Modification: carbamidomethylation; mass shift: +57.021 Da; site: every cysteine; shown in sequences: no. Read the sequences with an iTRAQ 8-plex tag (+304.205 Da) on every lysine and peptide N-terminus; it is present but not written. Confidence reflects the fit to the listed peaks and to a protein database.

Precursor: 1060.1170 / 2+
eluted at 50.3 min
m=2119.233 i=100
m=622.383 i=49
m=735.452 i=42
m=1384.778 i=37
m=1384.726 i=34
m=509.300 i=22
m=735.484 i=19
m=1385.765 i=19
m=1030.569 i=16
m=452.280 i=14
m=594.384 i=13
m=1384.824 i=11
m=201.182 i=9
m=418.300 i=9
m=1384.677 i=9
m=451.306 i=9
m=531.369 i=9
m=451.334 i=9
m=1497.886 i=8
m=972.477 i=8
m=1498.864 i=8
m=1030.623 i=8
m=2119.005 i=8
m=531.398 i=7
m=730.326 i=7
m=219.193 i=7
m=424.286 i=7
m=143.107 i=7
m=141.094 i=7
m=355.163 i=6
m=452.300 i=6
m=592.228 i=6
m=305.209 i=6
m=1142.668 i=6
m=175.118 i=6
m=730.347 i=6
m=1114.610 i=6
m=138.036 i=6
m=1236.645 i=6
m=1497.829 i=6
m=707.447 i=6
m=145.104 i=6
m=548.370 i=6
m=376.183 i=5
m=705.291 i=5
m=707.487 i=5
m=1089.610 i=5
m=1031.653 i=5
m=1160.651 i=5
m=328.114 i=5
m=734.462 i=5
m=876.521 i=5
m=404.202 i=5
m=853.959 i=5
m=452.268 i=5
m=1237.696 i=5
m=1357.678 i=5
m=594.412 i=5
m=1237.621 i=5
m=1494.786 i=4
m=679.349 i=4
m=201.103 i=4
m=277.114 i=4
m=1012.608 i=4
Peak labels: 175.118 -> y1+, 1030.623 -> y9+, 1384.778 -> y12+, 1497.829 -> y13+, 452.280 -> b1+, 509.300 -> b2+, 622.383 -> b3+, 735.484 -> b4+, 1089.610 -> b7+, 1012.608 -> y9-H2O+, 424.286 -> a1+, 594.384 -> a3+, 305.209 -> whole tag
Best match: FGIIPQEPILFQGTVR
How sure: 90%
Elemental formula: C93[13C]7H159N24[15N]O25
Theoretical neutral mass: 2118.2144 Da
Intensity explained: 28%
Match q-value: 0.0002
Observed mass: 2118.219 Da
Residues the ladder does not order: P5-E7, P8-V15

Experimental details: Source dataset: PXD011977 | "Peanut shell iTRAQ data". The specimen is from Arachis hypogaea. Sample conditions: run type: fraction series; material: shell; extract: high-pH reversed-phase peptide fraction; itraq channels: mixed treatment conditions. For digestion, trypsin was used. Instrument used: TripleTOF 5600.